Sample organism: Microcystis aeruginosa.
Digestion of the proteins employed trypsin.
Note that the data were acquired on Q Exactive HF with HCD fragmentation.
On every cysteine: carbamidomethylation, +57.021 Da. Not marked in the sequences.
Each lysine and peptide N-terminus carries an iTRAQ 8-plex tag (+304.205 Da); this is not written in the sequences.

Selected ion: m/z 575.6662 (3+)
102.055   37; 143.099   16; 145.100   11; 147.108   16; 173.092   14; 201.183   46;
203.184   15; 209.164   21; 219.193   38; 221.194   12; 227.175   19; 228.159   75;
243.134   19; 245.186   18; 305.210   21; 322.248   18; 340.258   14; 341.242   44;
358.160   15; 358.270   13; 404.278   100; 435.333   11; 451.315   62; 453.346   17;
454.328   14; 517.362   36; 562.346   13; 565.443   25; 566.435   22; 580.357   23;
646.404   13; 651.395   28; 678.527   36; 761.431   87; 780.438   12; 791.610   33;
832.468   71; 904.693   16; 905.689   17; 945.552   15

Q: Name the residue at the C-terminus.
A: Lysine [K].

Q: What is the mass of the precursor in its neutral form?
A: 1723.977 Da, the result of (m/z minus 1.00728) times 3.

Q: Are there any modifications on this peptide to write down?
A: No modifications to list.

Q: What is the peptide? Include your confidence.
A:
1) VIEDALEAEK, firm, 99%

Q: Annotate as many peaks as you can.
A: 102.055 is imm(E), 243.134 is int(IE), 305.210 is tag ion, 358.160 is int(IED), 404.278 is b1, 451.315 is y1, 517.362 is b2, 562.346 is y2-H2O, 580.357 is y2, 646.404 is b3, 651.395 is y3, 761.431 is b4, 780.438 is y4, 832.468 is b5, 945.552 is b6

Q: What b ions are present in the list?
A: b1, b2, b3, b4, b5 and b6.